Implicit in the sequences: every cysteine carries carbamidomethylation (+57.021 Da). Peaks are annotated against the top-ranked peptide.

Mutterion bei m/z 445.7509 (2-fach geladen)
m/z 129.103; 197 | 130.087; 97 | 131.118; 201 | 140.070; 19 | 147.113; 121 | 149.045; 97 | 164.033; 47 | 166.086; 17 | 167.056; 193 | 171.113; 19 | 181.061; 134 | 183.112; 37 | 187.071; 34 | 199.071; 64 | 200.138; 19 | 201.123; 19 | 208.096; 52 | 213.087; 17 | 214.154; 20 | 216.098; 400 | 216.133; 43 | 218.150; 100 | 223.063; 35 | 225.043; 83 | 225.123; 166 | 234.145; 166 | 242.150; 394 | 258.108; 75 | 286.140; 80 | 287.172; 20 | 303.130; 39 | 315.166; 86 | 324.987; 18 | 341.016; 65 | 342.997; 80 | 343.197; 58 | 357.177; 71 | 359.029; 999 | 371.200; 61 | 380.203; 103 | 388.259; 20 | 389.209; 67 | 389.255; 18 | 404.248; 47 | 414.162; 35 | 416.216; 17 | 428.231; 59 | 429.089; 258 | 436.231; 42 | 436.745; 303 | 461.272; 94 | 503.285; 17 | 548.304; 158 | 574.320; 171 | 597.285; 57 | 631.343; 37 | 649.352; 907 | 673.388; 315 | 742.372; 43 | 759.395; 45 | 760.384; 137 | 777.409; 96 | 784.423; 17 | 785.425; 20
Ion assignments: y1 +K 147.113, y2 +S 234.145, y4 +GL 404.248, y5 +G 461.272, y6 +S 548.304, y7 +T 649.352, y8 +Q 777.409, y8++ 389.209, b2 +IQ 242.150, b3 +T 343.197, y1-H2O 129.103, y1-NH3 130.087, y2-H2O 216.133, y7-H2O 631.343, y8-H2O 759.395, y8-NH3 760.384, y8-H2O++ 380.203, b2-NH3 225.123, a2 214.154, precursor-H2O++ 436.745, int(GL) 171.113, int(LS-H2O) 183.112, int(LS) 201.123, int(TSGG) 303.130
Best hit: IQTSGGLSK (very high)
Modifications: none | Mass error: +0.4 ppm | Intensity explained: 45% | Taxon: Dictyostelium discoideum | Observed mass: 889.487 Da | Residues whose order the peaks leave open: G6-L7
Apparently also in the isolation window: SQVADAVAK (2+, m/z 444.74): b2 216.098, y2 218.150, b3 315.166, y4 388.259, y5 503.285, y6 574.320, y7 673.388, b8 742.372

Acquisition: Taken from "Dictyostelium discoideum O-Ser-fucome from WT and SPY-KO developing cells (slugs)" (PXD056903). The analysed material came from Dictyostelium discoideum. The proteins underwent trypsin digestion. Acquired on Q Exactive Plus with HCD.